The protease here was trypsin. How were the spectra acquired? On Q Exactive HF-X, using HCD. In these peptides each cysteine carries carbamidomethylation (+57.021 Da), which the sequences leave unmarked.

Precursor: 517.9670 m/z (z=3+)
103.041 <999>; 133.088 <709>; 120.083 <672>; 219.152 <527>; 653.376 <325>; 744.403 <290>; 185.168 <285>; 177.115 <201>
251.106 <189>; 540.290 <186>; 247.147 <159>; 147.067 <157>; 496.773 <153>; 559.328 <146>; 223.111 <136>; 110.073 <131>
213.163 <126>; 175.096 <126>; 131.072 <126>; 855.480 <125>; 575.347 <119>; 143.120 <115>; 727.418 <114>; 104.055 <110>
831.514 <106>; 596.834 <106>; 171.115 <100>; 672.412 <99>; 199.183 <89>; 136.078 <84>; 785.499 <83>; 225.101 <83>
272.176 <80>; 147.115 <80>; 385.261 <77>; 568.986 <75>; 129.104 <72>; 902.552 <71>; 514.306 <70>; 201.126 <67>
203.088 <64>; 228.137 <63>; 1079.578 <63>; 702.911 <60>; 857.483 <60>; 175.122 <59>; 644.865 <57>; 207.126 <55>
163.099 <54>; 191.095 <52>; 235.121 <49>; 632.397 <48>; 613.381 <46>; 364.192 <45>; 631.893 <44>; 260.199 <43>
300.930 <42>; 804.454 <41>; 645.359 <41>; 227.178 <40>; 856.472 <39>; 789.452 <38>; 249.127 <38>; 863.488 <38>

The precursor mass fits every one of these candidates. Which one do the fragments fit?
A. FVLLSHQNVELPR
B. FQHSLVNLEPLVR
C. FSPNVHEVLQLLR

A, FVLLSHQNVELPR. How many b and y ions does each candidate match? 13 for A, 2 for B and 2 for C.

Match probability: 99%
Assigned peaks: y1 = 175.122; y2 = 272.176; y3 = 385.261; y4 = 514.306; y5 = 613.381; y6 = 727.418; y7 = 855.480; y8^2 = 496.773; y9 = 1079.578; y9^2 = 540.290; y10^2 = 596.834; y11^2 = 653.376; y12^2 = 702.911; b2 = 247.147; y11-NH3^2 = 644.865; a2 = 219.152; imm. H = 110.073; imm. F = 120.083